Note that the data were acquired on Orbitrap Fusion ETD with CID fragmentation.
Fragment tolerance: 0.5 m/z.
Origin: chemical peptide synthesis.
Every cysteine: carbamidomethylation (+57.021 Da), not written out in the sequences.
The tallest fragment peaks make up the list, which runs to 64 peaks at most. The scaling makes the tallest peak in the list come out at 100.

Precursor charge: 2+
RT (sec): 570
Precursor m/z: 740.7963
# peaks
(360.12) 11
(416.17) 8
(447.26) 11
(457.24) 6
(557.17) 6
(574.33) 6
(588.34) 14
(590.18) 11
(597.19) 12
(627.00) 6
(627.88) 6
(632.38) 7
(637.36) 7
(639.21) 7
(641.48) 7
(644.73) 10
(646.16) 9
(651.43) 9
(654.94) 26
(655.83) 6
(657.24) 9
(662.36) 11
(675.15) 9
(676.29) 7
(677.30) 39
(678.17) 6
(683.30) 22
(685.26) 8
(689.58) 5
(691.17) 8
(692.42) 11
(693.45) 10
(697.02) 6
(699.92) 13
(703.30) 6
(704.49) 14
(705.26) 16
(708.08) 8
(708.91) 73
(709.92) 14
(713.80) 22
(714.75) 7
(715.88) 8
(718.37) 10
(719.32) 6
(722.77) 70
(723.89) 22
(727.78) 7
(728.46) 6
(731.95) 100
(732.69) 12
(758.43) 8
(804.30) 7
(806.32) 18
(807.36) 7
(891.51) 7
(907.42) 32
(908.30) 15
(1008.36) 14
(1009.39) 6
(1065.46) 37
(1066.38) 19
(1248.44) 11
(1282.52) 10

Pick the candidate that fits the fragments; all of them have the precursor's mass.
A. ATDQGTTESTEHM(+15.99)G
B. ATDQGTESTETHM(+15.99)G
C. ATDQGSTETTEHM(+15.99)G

Answer: A (ATDQGTTESTEHM(+15.99)G).

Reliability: 99%
Explained peaks: 360.12 [y3], 416.17 [b4], 557.17 [b6-17], 574.33 [b6], 590.18 [y5], 597.19 [y11^2], 654.94 [y12^2], 657.24 [b7-18], 677.30 [y6], 678.17 [y6 M+1], 703.30 [b13^2], 705.26 [y13^2], 731.95 [parent-18^2], 804.30 [b8], 806.32 [y7], 807.36 [y7 M+1], 891.51 [b9], 907.42 [y8], 908.30 [y8 M+1], 1008.36 [y9], 1009.39 [y9 M+1], 1065.46 [y10], 1066.38 [y10 M+1]